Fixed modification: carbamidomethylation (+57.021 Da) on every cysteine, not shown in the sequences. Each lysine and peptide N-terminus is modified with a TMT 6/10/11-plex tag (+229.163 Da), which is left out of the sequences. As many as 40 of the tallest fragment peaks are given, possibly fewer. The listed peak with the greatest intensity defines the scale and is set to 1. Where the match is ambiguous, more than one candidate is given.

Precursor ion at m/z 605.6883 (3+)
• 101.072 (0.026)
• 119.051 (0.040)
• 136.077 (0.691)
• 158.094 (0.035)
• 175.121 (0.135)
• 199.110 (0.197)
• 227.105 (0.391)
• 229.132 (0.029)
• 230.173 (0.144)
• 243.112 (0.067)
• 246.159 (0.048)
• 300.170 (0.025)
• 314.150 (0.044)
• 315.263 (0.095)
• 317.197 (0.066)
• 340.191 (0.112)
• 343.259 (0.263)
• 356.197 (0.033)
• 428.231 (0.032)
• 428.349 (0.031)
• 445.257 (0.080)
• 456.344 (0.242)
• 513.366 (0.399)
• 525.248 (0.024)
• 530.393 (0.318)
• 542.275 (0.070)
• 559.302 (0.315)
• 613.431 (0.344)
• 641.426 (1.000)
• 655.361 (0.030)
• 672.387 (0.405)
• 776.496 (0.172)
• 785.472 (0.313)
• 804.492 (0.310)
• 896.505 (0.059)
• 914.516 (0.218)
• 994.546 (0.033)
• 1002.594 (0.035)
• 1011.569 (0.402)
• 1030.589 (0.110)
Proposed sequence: LLGQYPEILNQAAR 99%
Calculated monoisotopic mass: 1814.0253 Da
Error: +9.8 ppm
Explained intensity: 95%
From protein: Electron-transferring-flavoprotein dehydrogenase (Dhaf_2774, B8FX79)
Residues: 375-388
Termini: one end was not made by the enzyme
Explained peaks:
ion	m/z
imm Q	101.072
imm Y	136.077
y1-NH3	158.094
y1	175.121
internal PE-CO	199.110
internal PE	227.105
y2-NH3	229.132
intact tag	230.173
internal NQ	243.112
y2	246.159
y3-NH3	300.170
internal NQA	314.150
a1	315.263
y3	317.197
internal PEI	340.191
b1	343.259
internal LNQ	356.197
y4-NH3	428.231
a2	428.349
y4	445.257
b2	456.344
b3	513.366
y5-NH3	542.275
y5	559.302
a4	613.431
b4	641.426
y6-NH3	655.361
y6	672.387
a5	776.496
y7	785.472
b5	804.492
y8-H2O	896.505
y8	914.516
y9-NH3	994.546
a7	1002.594
y9	1011.569
b7	1030.589

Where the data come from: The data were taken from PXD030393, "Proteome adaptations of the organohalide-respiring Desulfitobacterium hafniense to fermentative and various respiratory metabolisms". Taxon: Desulfitobacterium hafniense DCB-2. Protease for the digest: trypsin. Mass spectrometer Orbitrap Fusion Lumos, fragmentation HCD.